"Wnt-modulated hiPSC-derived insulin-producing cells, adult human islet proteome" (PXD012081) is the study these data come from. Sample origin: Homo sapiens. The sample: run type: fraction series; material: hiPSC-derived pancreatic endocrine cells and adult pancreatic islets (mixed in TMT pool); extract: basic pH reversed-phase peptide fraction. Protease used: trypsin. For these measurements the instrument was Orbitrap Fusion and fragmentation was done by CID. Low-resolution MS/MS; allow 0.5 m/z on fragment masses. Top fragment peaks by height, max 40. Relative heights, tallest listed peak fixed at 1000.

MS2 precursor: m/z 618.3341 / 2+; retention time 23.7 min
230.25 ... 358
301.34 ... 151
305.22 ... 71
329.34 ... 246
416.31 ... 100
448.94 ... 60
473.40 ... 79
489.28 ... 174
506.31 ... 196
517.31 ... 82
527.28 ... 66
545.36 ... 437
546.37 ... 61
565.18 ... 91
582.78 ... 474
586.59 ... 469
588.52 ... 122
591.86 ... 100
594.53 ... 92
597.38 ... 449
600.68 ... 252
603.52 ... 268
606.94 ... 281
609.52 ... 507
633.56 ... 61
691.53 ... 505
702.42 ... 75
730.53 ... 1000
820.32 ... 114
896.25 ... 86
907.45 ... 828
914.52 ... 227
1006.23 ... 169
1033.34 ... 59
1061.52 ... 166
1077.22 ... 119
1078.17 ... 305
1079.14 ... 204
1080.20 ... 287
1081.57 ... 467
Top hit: [TMT6plex]-VSEANPSFR
Confidence in the match: 99%
PTMs: a TMT 6/10/11-plex tag on the N-terminus
Molecular formula: C51[13C]4H87N14[15N]O17
Mass error: +2.2 ppm
Share of listed intensity explained: 51%
Cleavages seen: 6 of 8
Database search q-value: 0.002
Measured neutral mass: 1234.654 Da
Residues whose order the peaks leave open: A4-N5, P6-S7
Explained peaks:
230.25 ... 358 ?
301.34 ... 151 a1
305.22 ... 71 y2-NH3
329.34 ... 246 b1
416.31 ... 100 b2
448.94 ... 60 ?
473.40 ... 79 ?
489.28 ... 174 y4-NH3
506.31 ... 196 y4
517.31 ... 82 a3
527.28 ... 66 b3-H2O
545.36 ... 437 b3
546.37 ... 61 b3 iso1
565.18 ... 91 ?
582.78 ... 474 ?
586.59 ... 469 ?
588.52 ... 122 ?
591.86 ... 100 ?
594.53 ... 92 ?
597.38 ... 449 ?
600.68 ... 252 ?
603.52 ... 268 ?
606.94 ... 281 ?
609.52 ... 507 p-H2O++
633.56 ... 61 ?
691.53 ... 505 y6
702.42 ... 75 a5
730.53 ... 1000 b5
820.32 ... 114 y7
896.25 ... 86 ?
907.45 ... 828 y8
914.52 ... 227 b7
1006.23 ... 169 ?
1033.34 ... 59 ?
1061.52 ... 166 b8
1077.22 ... 119 ?
1078.17 ... 305 ?
1079.14 ... 204 ?
1080.20 ... 287 ?
1081.57 ... 467 ?